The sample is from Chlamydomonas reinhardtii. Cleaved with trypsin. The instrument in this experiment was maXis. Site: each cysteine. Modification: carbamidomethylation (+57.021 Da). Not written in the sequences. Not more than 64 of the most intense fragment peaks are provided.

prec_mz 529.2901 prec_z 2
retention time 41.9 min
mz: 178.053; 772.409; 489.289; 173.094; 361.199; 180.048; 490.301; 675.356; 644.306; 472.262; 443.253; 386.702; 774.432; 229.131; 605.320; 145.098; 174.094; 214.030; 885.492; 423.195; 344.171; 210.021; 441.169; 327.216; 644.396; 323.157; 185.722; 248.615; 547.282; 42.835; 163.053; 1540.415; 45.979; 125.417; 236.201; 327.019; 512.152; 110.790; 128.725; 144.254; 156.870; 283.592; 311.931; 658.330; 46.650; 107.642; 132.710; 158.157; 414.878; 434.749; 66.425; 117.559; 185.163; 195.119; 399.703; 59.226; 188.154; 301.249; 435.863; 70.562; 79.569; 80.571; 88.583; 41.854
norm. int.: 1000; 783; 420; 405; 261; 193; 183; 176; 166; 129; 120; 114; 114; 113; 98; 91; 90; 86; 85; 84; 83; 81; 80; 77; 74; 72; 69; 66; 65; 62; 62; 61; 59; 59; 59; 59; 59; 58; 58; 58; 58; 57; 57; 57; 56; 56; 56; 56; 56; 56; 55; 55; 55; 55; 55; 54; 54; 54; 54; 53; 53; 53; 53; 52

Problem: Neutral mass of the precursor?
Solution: 1056.566 Da [(m/z − 1.00728) × 2].

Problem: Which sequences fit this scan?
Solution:
  TALPADWRK, probable, 95%

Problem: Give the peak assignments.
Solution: 772.41 is y6; 489.29 is y3; 173.09 is b2; 675.36 is y5; 472.26 is y3-NH3; 443.25 is y7++; 386.70 is y6++; 145.10 is a2; 885.49 is y7; 658.33 is y5-NH3

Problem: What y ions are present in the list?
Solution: y3, y5, y6 and y7.

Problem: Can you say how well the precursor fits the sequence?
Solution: Theoretical m/z = 529.2931, thus error = -5.7 ppm.

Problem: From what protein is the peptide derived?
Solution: Uncharacterized protein (CHLRE_10g436550v5, A0A2K3DA85), residues 307 to 315.

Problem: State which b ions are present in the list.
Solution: b2.